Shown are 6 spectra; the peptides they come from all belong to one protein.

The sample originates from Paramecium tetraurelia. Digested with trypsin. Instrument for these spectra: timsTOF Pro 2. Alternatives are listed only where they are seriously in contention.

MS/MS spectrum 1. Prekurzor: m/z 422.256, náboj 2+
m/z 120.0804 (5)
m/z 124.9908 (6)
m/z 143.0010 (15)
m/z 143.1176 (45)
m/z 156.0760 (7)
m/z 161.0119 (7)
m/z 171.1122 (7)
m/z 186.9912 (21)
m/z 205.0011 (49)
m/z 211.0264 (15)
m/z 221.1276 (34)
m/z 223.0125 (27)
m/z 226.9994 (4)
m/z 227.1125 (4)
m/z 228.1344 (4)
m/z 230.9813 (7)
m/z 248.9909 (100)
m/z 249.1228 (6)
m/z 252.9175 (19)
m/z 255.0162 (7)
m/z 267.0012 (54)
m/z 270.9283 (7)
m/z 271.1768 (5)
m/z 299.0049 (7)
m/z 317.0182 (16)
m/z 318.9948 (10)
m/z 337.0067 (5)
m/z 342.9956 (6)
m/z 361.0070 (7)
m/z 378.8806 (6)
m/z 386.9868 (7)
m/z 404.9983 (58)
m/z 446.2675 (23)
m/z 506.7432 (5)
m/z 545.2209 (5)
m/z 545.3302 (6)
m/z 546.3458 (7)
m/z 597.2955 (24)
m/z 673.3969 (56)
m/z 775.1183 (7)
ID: GIGAVGTIR
Chance of being right: 0.95
Interpreted peaks:
ion	m/z
y4	446.2675
y5 +V	545.3302
y7 +GA	673.3969
b2 +GI	171.1122
b3 +G	228.1344
y2-NH3	271.1768
a2	143.1176

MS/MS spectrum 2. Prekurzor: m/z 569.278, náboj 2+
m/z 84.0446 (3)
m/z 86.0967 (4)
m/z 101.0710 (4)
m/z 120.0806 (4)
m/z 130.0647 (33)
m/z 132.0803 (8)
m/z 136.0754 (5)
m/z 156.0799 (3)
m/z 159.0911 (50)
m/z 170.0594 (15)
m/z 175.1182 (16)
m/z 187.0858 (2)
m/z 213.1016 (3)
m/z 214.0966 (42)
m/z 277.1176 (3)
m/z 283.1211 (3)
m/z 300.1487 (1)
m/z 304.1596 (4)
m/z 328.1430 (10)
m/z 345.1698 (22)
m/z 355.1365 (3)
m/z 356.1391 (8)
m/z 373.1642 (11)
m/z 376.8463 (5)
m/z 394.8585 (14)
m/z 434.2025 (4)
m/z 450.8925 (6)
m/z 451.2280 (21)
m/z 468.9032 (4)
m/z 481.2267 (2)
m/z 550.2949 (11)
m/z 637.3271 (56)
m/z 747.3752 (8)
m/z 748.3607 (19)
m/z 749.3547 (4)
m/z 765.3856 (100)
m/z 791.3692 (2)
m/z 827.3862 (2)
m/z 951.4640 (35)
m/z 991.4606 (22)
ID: WWQSVFER
Chance of being right: 0.99
Interpreted peaks:
ion	m/z
y1 +R	175.1182
y2 +E	304.1596
y3 +F	451.2280
y4 +V	550.2949
y5 +S	637.3271
y6 +Q	765.3856
y7 +W	951.4640
b2 +WW	373.1642
y3-NH3	434.2025
y6-H2O	747.3752
y6-NH3	748.3607
a2	345.1698
FE internal	277.1176
imm. E-H2O	84.0446
imm. Q	101.0710
imm. F	120.0806
imm. W	159.0911

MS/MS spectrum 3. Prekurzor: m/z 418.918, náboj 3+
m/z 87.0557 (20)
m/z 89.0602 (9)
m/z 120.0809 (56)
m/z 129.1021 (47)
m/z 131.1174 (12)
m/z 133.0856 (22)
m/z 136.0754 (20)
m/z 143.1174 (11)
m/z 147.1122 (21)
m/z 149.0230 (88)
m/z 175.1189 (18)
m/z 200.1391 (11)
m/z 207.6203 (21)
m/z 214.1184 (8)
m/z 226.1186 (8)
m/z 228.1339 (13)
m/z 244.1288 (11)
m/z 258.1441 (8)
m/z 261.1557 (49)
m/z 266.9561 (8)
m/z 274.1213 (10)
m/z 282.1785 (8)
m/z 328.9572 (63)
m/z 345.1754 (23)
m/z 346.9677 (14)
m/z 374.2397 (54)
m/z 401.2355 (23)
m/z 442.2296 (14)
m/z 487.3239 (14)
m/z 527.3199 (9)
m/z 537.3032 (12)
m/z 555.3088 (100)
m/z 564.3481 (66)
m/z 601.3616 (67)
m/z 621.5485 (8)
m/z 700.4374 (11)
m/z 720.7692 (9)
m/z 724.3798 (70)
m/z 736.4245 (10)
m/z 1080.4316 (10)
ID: KESPLVNLLNK
Chance of being right: 0.99
Interpreted peaks:
ion	m/z
y1 +K	147.1122
y2 +N	261.1557
y3 +L	374.2397
y4 +L	487.3239
y5 +N	601.3616
y6 +V	700.4374
b2 +KE	258.1441
b3 +S	345.1754
b4 +P	442.2296
b5 +L	555.3088
y1-H2O	129.1021
y2-NH3	244.1288
b5-H2O	537.3032
a5	527.3199
imm. N	87.0557

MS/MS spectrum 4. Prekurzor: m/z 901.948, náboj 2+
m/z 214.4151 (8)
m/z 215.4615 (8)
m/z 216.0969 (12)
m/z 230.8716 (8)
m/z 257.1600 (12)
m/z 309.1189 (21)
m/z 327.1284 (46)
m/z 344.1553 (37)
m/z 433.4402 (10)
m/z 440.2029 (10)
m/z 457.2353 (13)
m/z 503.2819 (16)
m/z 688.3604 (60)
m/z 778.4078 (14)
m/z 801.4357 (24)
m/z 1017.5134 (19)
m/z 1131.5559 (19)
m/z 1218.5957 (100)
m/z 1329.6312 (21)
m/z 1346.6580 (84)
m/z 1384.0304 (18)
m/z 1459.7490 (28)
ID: QSQIQSNSEIGQDLQK
Chance of being right: 0.99
Interpreted peaks:
ion	m/z
y4	503.2819
y6 +GQ	688.3604
y7 +I	801.4357
y9 +SE	1017.5134
y10 +N	1131.5559
y11 +S	1218.5957
y12 +Q	1346.6580
y13 +I	1459.7490
b2 +QS	216.0969
b3 +Q	344.1553
b4 +I	457.2353
y2-H2O	257.1600
y12-NH3	1329.6312
b3-NH3	327.1284

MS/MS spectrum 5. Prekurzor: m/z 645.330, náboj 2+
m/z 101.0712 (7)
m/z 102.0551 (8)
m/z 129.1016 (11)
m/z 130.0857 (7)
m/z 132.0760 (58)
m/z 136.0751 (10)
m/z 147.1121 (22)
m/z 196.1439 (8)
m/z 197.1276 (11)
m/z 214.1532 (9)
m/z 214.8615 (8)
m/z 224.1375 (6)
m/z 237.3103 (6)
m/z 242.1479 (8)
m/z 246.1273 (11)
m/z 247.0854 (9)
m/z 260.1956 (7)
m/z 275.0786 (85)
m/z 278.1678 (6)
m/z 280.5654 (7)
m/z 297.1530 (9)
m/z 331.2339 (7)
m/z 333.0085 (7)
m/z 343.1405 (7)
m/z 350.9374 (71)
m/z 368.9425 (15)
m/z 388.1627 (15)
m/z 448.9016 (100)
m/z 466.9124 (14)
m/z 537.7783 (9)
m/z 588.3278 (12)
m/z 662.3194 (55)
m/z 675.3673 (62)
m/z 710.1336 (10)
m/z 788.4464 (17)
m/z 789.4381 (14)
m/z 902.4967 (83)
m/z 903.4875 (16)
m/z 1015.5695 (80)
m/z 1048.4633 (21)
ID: NC(+57.02)LNISGAEALK
Chance of being right: 0.99
Interpreted peaks:
ion	m/z
y1 +K	147.1121
y2 +L	260.1956
y3 +A	331.2339
y6 +GAE	588.3278
y7 +S	675.3673
y8 +I	788.4464
y9 +N	902.4967
y10 +L	1015.5695
b2 +NC(+57.02)	275.0786
b3 +L	388.1627
y1-H2O	129.1016
y1-NH3	130.0857
a2	247.0854
imm. E	102.0551

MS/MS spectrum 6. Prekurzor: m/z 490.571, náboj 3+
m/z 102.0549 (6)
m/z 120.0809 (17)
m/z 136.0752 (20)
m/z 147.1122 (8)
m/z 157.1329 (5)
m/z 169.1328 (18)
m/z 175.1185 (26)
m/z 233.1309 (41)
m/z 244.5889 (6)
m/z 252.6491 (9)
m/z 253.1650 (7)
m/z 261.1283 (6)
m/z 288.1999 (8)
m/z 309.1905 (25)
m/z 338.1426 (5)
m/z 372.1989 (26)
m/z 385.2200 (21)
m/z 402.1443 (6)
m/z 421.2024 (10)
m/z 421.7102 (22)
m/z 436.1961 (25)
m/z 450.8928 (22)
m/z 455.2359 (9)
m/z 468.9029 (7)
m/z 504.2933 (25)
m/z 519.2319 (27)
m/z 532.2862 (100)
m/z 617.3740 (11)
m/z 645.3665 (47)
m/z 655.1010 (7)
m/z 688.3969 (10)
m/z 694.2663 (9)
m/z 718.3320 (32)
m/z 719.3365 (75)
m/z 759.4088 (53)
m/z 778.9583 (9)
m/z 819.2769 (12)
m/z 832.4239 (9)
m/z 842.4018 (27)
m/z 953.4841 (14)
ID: IRDFLNQM(+15.99)NM(+15.99)R
Chance of being right: 0.99
Interpreted peaks:
ion	m/z
y1 +R	175.1185
y3 +NM(+15.99)	436.1961
b3 +IRD	385.2200
b4 +F	532.2862
b5 +L	645.3665
b6 +N	759.4088
y3-CH4SO	372.1989
y4-CH4SO	519.2319
y5-NH3	694.2663
b2-NH3	253.1650
a4	504.2933
a5	617.3740
imm. F	120.0809

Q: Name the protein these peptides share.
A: PiggyBac transposable element-derived protein domain-containing protein (GSPATT00016627001, A0DFJ7).

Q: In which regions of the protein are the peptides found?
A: NCLNISGAEALK (356-367), IRDFLNQMNMR (377-387), GIGAVGTIR (507-515), WWQSVFER (627-634), KESPLVNLLNK (795-805), QSQIQSNSEIGQDLQK (1021-1036).

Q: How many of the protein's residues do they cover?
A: Sequence coverage: 67/1065 residues, 6%.